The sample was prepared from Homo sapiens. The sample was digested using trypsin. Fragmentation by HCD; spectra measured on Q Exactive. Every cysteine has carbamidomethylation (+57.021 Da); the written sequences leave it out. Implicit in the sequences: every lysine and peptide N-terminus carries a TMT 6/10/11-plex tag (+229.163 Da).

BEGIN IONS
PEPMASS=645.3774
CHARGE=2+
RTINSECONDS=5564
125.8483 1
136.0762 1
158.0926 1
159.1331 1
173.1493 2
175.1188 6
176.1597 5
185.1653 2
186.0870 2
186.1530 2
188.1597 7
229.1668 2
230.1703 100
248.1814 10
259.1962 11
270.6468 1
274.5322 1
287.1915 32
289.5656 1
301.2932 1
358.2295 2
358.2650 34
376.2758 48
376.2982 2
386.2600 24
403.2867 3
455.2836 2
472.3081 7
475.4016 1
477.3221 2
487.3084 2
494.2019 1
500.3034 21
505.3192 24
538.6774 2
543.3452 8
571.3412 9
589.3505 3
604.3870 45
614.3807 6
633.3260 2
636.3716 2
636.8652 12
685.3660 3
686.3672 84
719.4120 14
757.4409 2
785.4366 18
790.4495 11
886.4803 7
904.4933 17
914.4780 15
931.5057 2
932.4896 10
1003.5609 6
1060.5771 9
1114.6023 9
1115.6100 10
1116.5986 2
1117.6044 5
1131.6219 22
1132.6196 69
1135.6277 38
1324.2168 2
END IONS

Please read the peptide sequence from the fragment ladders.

The uncharged mass of the precursor at m/z 645.3774 (2+) is 1288.740 Da.

y ladder (C-terminus first), start = water + proton (19.018):
y1 376.2758: +357.2580 = K(+229.16)
y2 505.3192: +129.0434 = E
y3 604.3870: +99.0678 = V
y4 719.4120: +115.0250 = D
y5 790.4495: +71.0375 = A
y6 904.4933: +114.0438 = N
y7 1003.5609: +99.0676 = V
Intact peptide (MH+) less the final y ion: 286.19 = G with the terminal +229.16

Here is the b series, read from the N-terminus and starting from a proton (1.007):
b1 287.1915: +286.1842 = G with the terminal +229.16
b2 386.2600: +99.0685 = V
b3 500.3034: +114.0434 = N
b4 571.3412: +71.0378 = A
b5 686.3672: +115.0260 = D
b6 785.4366: +99.0694 = V
b7 914.4780: +129.0414 = E
Mass difference, last b ion to MH+ minus H2O: 357.26 = K(+229.16)

Assigned peptide GVNADVEK, theoretical mass 1288.739 Da.

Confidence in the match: 0.99
Annotated peaks: 376.2758 = y1 +K; 505.3192 = y2 +E; 604.3870 = y3 +V; 719.4120 = y4 +D; 790.4495 = y5 +A; 904.4933 = y6 +N; 1003.5609 = y7 +V; 287.1915 = b1 +G; 386.2600 = b2 +V; 500.3034 = b3 +N; 571.3412 = b4 +A; 686.3672 = b5 +D; 785.4366 = b6 +V; 914.4780 = b7 +E; 487.3084 = y2-H2O; 886.4803 = y6-H2O; 259.1962 = a1; 358.2650 = a2; 472.3081 = a3; 543.3452 = a4; 757.4409 = a6; 636.3716 = p-H2O++; 636.8652 = p-NH3++; 158.0926 = internal NA-CO; 186.0870 = internal NA; 230.1703 = cleaved tag